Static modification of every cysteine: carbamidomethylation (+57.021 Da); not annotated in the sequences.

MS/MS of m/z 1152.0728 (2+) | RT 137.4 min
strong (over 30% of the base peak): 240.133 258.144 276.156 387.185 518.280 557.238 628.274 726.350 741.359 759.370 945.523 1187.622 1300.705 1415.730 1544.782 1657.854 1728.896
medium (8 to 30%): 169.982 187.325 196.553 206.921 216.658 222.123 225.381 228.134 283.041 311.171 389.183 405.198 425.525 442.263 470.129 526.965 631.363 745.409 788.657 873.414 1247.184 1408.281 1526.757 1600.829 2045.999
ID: EKMDAAIEDLNQSLNLLEEK
Confidence in the match: near certain, 99%
Competing matches: none in contention
Modified residues: none; Calculated monoisotopic mass: 2302.1362 Da; Error: -2.3 ppm; Bond coverage: 14 of 19; From protein: glutathione transferase (gstt1a, A0A671X715); Protein positions: 171-190; Order not shown by the fragments: E1-K2, D4-A5, N11-Q12, S13-L14, E19-K20
Assigned peaks:
228.134 → int(LN)
240.133 → b2-H2O+
258.144 → b2+
276.156 → y2+
387.185 → y3-H2O+
389.183 → b3+
405.198 → y3+
518.280 → y4+
557.238 → b5-H2O+
628.274 → b6-H2O+
631.363 → y5+
741.359 → b7-H2O+
745.409 → y6+
759.370 → b7+
945.523 → y8+
1187.622 → y10+
1300.705 → y11+
1415.730 → y12+
1526.757 → y13-H2O+
1544.782 → y13+
1657.854 → y14+
1728.896 → y15+
2045.999 → y18+

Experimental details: Sample from Sparus aurata. Experimental condition: material: liver; trial: net handling; time: 45 days. The proteins were cleaved with trypsin. What were the spectra measured on? Q Exactive.